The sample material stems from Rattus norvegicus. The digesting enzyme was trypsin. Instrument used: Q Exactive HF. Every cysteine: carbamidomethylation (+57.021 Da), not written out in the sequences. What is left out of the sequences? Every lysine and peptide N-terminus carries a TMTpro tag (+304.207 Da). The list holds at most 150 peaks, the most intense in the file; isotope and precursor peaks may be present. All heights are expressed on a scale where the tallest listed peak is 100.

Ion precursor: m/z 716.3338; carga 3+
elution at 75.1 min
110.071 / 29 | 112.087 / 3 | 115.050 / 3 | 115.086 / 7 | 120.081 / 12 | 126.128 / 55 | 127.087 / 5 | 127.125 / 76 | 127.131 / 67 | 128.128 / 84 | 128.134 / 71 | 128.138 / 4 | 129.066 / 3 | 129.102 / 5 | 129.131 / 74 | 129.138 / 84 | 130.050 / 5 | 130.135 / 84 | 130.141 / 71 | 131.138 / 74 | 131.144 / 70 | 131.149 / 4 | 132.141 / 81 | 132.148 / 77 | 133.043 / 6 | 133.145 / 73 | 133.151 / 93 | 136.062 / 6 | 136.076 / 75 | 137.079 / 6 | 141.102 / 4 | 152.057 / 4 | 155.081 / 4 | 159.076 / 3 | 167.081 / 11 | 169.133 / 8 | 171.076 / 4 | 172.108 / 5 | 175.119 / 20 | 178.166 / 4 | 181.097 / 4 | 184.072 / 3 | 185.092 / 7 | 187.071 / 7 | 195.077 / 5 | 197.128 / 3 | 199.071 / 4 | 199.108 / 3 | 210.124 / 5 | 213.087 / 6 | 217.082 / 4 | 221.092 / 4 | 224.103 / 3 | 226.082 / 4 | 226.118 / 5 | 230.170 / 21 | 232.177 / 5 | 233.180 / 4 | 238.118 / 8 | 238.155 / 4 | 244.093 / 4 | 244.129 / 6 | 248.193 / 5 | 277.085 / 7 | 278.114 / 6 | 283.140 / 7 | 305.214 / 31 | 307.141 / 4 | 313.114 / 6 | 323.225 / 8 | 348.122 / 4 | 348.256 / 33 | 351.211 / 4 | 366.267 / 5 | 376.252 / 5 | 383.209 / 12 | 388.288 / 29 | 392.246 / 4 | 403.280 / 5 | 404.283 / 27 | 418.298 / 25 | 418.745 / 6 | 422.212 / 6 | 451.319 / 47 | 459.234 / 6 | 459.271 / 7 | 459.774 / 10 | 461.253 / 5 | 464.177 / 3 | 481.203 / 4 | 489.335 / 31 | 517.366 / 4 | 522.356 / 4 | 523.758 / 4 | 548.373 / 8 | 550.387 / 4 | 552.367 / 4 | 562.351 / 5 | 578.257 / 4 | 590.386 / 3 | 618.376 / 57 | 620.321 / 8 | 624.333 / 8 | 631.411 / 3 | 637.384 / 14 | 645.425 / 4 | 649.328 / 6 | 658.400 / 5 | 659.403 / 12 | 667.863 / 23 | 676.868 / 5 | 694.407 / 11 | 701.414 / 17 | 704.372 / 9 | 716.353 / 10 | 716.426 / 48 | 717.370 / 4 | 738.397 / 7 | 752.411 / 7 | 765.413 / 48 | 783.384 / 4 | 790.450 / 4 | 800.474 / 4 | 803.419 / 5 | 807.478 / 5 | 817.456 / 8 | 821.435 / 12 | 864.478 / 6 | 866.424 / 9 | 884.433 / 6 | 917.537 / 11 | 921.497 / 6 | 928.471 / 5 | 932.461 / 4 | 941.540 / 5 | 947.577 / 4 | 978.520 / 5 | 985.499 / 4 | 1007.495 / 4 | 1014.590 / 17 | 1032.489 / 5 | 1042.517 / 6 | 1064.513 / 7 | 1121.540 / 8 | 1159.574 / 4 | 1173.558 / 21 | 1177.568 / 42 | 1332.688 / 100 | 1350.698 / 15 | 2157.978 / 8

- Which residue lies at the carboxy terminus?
  Alanine, symbol A.

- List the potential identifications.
  LAEM(+15.99)YGGGES(+79.97)DKDA [99%]

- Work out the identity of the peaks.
  126.13 reporter | 127.13 reporter | 127.13 reporter | 128.13 reporter | 128.13 reporter | 128.14 reporter | 129.13 reporter | 129.14 reporter | 130.14 reporter | 130.14 reporter | 131.14 reporter | 131.14 reporter | 131.15 reporter | 132.14 reporter | 132.15 reporter | 133.15 reporter | 133.15 reporter | 136.08 immonium Y | 137.08 immonium Y M+1 | 187.07 y2-H2O | 226.08 int GGE-H2O | 244.09 int GGE | 278.11 int YGG | 305.21 cleaved tag | 348.12 int AEM(+15.99) | 418.30 b1 | 489.34 b2 | 590.39 a3 | 618.38 b3 | 637.38 y3 | 701.41 b4-CH4SO | 752.41 y4 | 765.41 b4 | 821.44 y5-H3PO4 | 864.48 b5-CH4SO | 921.50 b6-CH4SO | 928.47 b5 | 978.52 b7-CH4SO | 985.50 b6 | 1007.50 y7-H3PO4 | 1042.52 b7 | 1064.51 y8-H3PO4 | 1121.54 y9-H3PO4

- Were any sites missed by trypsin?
  Yes; the enzyme missed 1, after K12.